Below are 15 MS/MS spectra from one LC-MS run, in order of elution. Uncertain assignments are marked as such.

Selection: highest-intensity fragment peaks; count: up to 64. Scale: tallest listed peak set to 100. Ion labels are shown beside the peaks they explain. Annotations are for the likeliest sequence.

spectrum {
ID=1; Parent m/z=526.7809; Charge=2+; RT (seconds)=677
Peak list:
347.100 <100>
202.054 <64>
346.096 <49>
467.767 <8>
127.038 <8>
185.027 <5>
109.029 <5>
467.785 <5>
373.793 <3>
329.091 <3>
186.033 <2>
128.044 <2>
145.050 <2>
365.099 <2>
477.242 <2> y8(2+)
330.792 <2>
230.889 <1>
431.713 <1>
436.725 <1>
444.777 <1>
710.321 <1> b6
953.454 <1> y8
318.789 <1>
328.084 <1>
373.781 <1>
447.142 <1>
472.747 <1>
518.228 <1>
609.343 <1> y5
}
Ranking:
#1 VSEQHEPVK (confidence 90%)
Theoretical neutral mass: 1051.5298 Da

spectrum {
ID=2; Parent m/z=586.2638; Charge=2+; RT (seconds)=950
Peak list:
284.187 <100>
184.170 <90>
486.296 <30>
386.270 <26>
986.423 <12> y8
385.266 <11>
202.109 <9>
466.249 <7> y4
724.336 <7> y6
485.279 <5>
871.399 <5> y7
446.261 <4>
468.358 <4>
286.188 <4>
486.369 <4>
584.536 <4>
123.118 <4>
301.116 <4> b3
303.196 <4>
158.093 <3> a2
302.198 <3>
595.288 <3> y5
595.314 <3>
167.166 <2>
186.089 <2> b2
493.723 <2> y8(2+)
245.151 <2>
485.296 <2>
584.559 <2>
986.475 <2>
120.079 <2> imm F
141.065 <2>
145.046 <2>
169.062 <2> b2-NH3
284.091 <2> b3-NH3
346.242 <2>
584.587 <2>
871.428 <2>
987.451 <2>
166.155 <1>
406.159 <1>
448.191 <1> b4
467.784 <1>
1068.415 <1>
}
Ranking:
#1 NADFEEGPHR (confidence 90%)
Theoretical neutral mass: 1170.5054 Da

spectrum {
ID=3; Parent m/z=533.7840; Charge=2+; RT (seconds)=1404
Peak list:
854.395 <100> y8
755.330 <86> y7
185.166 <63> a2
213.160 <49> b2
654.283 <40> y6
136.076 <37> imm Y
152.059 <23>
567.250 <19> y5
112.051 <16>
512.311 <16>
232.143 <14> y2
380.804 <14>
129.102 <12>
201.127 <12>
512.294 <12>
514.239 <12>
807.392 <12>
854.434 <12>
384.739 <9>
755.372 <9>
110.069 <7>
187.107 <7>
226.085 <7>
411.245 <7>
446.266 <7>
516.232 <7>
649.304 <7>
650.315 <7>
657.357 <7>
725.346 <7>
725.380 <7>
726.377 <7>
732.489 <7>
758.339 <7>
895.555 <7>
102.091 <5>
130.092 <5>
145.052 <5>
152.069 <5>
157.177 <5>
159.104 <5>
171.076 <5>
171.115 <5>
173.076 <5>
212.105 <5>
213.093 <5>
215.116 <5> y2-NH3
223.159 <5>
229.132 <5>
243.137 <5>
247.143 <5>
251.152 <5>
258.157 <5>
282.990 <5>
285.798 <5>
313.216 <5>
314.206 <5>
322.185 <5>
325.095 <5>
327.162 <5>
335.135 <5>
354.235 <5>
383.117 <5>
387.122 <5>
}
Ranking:
#1 LVVTSGYDGR (confidence 99%)
Theoretical neutral mass: 1065.5455 Da

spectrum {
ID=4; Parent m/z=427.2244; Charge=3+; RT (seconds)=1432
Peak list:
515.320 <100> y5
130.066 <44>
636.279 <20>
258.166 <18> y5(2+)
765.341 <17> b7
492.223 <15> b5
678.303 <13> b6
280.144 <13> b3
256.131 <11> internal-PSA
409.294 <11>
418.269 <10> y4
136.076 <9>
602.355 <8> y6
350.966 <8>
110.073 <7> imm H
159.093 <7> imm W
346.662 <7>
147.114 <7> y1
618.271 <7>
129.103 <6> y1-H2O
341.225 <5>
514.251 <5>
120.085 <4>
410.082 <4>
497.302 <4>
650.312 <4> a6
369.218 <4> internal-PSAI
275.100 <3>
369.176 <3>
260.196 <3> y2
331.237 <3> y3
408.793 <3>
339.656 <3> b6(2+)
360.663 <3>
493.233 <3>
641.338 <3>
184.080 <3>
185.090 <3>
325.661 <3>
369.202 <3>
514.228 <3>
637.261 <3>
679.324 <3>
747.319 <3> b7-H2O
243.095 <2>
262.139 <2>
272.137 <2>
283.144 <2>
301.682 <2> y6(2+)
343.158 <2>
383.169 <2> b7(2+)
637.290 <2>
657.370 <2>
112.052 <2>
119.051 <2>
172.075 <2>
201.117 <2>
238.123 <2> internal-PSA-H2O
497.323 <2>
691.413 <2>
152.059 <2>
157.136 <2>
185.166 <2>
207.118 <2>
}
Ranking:
#1 AAHPDWSPSAIK (confidence 99%)
Theoretical neutral mass: 1278.6357 Da

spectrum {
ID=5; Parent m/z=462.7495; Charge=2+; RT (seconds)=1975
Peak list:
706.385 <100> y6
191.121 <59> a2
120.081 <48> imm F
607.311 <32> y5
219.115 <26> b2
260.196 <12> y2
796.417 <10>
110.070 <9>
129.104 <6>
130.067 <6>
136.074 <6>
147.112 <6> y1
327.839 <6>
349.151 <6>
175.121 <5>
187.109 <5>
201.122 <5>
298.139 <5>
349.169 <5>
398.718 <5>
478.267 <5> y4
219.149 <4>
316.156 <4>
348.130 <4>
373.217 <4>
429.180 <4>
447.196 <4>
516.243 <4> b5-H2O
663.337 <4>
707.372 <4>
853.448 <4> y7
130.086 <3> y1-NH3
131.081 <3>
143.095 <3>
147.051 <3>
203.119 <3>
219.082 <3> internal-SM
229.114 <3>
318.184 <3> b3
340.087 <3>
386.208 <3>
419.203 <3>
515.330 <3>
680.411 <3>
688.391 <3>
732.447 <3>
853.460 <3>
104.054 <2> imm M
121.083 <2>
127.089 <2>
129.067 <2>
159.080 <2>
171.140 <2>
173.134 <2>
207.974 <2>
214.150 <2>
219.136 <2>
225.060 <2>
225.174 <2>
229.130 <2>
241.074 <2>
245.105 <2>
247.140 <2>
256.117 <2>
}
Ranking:
#1 AFVESMIK (confidence 98%)
Theoretical neutral mass: 923.4786 Da

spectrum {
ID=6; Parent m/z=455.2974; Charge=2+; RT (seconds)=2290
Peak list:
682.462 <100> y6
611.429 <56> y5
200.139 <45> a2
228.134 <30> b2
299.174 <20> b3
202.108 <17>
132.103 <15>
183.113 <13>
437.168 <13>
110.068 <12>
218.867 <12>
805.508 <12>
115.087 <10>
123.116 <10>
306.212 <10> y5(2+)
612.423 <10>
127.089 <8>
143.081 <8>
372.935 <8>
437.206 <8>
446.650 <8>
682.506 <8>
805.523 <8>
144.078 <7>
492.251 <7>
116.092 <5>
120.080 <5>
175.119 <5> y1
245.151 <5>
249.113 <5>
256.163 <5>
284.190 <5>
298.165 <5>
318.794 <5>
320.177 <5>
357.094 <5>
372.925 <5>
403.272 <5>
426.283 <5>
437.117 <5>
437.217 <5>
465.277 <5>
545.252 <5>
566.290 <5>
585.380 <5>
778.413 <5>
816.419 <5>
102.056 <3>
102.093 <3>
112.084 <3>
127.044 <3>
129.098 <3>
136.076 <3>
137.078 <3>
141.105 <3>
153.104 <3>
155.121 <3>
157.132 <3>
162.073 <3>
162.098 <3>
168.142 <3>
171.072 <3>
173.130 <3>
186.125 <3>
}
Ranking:
#1 NIAPLILR (confidence 55%)

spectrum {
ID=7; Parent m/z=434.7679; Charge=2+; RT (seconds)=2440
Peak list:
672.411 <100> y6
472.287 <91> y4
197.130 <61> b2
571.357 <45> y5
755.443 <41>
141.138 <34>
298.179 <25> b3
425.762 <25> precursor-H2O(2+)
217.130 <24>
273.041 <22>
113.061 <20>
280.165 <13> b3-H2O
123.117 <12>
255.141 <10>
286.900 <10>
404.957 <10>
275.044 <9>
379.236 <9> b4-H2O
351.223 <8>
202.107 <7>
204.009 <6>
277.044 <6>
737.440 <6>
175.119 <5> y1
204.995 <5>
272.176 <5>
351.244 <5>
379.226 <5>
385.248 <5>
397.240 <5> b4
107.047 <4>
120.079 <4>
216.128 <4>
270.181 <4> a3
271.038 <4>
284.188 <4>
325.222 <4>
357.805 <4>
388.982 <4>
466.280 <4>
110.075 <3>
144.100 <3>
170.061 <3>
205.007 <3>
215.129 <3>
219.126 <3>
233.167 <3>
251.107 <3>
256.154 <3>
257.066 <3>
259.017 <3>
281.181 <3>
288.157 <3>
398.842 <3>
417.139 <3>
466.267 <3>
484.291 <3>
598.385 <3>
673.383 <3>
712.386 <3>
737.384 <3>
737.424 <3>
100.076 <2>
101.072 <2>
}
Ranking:
#1 VPTVPSIR (confidence 80%)

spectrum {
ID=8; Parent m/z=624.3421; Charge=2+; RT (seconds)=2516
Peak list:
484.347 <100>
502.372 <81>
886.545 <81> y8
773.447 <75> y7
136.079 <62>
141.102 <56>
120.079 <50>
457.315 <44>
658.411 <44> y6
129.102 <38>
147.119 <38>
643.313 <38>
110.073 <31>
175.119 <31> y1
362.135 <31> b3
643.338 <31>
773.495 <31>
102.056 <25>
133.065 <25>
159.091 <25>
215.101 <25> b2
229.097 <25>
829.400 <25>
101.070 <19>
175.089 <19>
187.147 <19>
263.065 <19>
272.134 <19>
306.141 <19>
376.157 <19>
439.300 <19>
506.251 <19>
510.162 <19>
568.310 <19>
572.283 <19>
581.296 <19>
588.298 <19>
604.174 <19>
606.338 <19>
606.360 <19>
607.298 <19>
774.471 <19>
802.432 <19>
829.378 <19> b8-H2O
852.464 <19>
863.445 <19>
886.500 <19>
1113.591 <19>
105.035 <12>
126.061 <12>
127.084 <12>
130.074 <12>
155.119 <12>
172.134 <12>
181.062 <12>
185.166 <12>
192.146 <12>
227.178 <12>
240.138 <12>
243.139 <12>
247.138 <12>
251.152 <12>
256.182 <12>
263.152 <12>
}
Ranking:
#1 VDM[+15.9949]LDGVTILR (confidence 90%)
Theoretical neutral mass: 1246.6591 Da
Protein: Large ribosomal subunit protein uL6 alpha-beta domain-containing protein (LOC115716386, A0A7J6GBM4)

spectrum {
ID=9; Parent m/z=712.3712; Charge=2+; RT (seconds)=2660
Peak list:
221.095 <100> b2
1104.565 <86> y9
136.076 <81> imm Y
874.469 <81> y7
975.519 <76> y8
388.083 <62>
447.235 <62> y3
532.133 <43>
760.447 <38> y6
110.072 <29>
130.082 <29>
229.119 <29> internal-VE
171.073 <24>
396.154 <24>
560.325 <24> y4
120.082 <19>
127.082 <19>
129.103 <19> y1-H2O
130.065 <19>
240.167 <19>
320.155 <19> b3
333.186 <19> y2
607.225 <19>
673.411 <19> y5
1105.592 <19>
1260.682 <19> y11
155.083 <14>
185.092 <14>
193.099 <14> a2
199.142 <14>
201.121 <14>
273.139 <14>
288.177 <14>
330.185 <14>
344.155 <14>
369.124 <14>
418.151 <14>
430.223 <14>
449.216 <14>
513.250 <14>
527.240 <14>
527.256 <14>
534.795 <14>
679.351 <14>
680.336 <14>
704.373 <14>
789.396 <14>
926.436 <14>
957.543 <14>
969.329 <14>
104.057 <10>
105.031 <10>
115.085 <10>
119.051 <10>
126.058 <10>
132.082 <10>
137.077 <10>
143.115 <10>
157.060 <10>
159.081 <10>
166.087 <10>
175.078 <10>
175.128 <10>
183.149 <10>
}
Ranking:
#1 YGVETNSIINWK (confidence 99%)
Theoretical neutral mass: 1422.7143 Da

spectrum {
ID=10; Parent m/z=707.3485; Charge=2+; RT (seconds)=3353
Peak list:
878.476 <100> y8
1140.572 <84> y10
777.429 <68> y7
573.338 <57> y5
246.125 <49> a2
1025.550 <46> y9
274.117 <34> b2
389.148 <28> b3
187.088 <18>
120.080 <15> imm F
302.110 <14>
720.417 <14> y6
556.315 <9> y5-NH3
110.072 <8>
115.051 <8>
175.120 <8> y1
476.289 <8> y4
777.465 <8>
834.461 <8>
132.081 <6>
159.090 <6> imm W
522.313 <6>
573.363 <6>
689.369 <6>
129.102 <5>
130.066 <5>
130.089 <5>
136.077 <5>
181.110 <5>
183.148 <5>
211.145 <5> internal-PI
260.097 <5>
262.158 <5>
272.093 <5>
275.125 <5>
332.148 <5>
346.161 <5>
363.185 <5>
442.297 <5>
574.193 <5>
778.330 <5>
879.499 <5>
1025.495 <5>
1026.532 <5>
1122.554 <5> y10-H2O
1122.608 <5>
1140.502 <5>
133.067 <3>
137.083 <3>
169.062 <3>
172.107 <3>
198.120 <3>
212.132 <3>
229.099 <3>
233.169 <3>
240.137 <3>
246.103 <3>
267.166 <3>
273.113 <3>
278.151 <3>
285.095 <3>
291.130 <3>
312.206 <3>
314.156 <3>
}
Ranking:
#1 SWDFTGFPITSR (confidence 99%)
Theoretical neutral mass: 1412.6725 Da

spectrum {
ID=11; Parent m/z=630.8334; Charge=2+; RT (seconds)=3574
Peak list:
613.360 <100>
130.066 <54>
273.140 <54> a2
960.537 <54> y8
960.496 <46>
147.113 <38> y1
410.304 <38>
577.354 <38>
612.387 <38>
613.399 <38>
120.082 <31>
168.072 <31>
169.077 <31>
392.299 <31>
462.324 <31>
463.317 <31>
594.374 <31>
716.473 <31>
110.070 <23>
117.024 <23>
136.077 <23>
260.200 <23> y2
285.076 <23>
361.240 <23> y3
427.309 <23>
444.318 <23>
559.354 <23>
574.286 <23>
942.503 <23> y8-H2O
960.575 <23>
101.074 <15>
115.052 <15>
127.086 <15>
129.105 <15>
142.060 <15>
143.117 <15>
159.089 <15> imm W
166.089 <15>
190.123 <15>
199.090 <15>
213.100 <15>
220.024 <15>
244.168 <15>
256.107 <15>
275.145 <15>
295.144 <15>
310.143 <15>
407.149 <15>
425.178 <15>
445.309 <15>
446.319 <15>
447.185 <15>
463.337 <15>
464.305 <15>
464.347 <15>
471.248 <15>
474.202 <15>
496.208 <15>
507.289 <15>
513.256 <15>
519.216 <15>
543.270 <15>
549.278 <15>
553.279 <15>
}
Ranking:
#1 NWDEILETLK (confidence 90%)
Theoretical neutral mass: 1259.6398 Da

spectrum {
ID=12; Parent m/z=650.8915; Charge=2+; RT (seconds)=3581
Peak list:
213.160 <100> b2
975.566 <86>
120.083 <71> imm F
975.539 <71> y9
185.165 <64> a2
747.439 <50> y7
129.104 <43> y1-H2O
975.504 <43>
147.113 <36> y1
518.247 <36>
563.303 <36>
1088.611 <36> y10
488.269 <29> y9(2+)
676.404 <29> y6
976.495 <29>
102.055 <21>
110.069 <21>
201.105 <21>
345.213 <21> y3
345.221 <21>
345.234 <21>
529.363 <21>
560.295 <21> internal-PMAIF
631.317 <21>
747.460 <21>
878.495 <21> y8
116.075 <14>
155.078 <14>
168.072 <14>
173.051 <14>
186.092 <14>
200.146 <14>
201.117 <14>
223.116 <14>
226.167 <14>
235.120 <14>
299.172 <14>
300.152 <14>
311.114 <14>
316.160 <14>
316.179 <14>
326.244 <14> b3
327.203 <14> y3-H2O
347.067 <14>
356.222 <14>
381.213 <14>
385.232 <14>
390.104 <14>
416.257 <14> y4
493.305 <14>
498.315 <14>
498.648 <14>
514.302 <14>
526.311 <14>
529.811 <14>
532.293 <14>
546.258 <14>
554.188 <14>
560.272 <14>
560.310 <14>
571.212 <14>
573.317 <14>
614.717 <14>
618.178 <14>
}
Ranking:
#1 VLLPMAIFAPTK (confidence 99%)
Theoretical neutral mass: 1299.7625 Da

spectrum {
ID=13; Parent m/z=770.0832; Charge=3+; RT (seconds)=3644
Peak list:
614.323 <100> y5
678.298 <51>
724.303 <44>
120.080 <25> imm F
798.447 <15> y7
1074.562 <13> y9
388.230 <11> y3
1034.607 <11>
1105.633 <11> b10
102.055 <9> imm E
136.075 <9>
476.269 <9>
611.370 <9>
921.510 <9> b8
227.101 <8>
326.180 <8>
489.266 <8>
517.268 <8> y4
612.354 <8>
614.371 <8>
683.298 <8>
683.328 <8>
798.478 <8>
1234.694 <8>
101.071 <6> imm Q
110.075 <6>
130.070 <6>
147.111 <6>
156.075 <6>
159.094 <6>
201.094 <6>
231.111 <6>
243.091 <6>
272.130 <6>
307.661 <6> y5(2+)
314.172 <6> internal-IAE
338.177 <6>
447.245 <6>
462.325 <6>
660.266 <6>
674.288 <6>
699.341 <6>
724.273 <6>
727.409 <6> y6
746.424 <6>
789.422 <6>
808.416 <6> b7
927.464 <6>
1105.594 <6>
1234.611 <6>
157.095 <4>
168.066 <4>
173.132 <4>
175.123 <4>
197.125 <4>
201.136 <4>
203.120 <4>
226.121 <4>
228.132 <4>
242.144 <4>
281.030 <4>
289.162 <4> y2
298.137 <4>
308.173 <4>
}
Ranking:
#1 GFLQPHQIIAEFEAIPEVNR (confidence 99%)
Theoretical neutral mass: 2307.2012 Da

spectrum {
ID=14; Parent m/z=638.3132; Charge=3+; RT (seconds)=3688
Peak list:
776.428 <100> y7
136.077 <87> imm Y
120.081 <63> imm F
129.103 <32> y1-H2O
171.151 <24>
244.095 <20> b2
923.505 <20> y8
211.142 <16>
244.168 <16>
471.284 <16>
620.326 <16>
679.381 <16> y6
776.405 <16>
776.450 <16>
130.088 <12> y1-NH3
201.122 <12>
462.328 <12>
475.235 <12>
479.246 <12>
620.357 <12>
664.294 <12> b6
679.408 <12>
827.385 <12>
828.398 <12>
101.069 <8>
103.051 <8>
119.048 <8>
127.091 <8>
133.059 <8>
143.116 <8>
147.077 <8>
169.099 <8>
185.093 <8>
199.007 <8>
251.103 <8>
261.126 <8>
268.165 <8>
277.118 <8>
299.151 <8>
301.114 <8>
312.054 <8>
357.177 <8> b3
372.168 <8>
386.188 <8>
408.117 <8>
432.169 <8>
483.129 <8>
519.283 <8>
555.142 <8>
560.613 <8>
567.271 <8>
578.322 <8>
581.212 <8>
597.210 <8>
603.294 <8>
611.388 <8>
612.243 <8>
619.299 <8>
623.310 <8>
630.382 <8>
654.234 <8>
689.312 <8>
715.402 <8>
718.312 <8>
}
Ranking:
#1 DQIGSYYYFPSLGFQK (confidence 90%)
Theoretical neutral mass: 1911.9043 Da

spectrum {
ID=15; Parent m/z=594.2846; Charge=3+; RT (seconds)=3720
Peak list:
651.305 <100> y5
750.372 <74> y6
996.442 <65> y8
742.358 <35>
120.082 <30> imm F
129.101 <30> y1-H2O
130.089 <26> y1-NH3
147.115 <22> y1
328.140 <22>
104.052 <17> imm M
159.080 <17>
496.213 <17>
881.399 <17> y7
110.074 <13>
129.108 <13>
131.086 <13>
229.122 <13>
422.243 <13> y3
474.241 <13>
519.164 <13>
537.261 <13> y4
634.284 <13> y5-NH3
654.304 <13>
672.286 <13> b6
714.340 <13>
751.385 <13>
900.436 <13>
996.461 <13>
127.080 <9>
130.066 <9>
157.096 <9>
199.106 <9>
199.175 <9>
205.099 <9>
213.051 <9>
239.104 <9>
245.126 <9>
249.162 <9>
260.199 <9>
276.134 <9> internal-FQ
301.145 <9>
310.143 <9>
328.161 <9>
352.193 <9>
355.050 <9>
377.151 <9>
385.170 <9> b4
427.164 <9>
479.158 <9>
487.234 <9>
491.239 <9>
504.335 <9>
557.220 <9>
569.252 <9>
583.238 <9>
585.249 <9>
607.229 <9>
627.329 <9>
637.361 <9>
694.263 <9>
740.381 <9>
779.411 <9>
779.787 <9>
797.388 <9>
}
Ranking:
#1 ASPETWIDMVNDFQK (confidence 99%)
Theoretical neutral mass: 1779.8138 Da

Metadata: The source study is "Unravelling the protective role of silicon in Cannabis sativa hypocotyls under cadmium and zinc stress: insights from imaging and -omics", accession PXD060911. The sample was prepared from Cannabis sativa. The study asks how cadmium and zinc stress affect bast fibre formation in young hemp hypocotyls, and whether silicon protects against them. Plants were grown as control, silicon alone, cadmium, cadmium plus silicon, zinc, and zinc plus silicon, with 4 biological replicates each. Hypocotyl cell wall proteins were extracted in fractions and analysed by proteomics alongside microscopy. The proteins had been digested by trypsin. Run on TripleTOF 6600, fragmented with CID.